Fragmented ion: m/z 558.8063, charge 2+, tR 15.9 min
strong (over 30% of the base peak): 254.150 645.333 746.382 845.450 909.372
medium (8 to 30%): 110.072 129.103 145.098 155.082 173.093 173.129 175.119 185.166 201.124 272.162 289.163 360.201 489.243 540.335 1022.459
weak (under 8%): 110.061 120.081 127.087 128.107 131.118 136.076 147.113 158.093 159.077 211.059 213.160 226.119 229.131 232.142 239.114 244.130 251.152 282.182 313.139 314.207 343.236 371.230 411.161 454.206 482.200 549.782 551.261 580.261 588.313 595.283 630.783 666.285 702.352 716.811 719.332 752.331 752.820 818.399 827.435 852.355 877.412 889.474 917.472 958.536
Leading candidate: ASIVTGVEQGR - very strong, 99%
PTMs: none
Theoretical neutral mass: 1115.5935 Da
Intensity explained: 56%
Bonds covered: 9 of 10
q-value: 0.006
From protein: Potassium-transporting ATPase alpha chain 1 (ATP4A, P20648)
Protein's organism: Homo sapiens
Measured neutral mass: 1115.598 Da
Termini: one end was not made by the enzyme
Identified fragments:
- y1, 175.119
- y2, 232.142
- y3, 360.201
- y4, 489.243
- y5, 588.313
- y6, 645.333
- y7, 746.382
- y8, 845.450
- y9, 958.536
- b2, 159.077
- b3, 272.162
- b4, 371.230
- y1-NH3, 158.093
- y8-H2O, 827.435
- b3-H2O, 254.150
- a4, 343.236
- internal SI-CO, 173.129
- internal IV-CO, 185.166
- internal SI, 201.124
- internal IV, 213.160
- internal IVT, 314.207

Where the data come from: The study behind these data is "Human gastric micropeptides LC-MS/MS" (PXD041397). Source species: Homo sapiens. Digest: trypsin. The experiment used Orbitrap Fusion Lumos as its mass spectrometer.